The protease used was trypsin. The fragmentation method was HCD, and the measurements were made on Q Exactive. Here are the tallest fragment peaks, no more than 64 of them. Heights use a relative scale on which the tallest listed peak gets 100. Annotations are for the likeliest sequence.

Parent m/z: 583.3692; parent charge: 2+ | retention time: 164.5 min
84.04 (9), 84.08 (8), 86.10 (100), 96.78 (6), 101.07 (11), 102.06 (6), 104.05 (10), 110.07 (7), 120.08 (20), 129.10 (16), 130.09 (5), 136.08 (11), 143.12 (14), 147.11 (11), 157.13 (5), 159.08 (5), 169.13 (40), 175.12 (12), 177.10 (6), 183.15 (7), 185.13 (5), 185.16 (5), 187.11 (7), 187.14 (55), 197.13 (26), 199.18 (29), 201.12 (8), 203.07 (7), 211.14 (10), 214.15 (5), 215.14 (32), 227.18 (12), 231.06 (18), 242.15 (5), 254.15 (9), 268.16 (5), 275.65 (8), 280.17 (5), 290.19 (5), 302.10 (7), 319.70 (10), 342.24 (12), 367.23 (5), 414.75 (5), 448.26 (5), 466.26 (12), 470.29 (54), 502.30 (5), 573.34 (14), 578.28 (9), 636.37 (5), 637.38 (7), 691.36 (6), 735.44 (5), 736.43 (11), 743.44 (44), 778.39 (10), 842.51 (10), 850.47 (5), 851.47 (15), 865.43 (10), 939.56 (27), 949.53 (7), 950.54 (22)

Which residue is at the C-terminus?
Residue: arginine (R).

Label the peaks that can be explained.
175.12 [y1+], 502.30 [y4+], 573.34 [y5+], 743.44 [y7+], 842.51 [y8+], 939.56 [y9+], 470.29 [y9++], 227.18 [b2+], 199.18 [a2+], 242.15 [int GLA], 254.15 [int PVG], 367.23 [int LPVG], 84.04 [immonium E-H2O], 86.10 [immonium L/I], 102.06 [immonium E]

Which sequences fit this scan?
#1 ILPVGLAVVER, probability 0.99

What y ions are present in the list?
y1, y4, y5, y7, y8 and y9.

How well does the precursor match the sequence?
m/z (calc) = 583.3688; error = +0.7 ppm.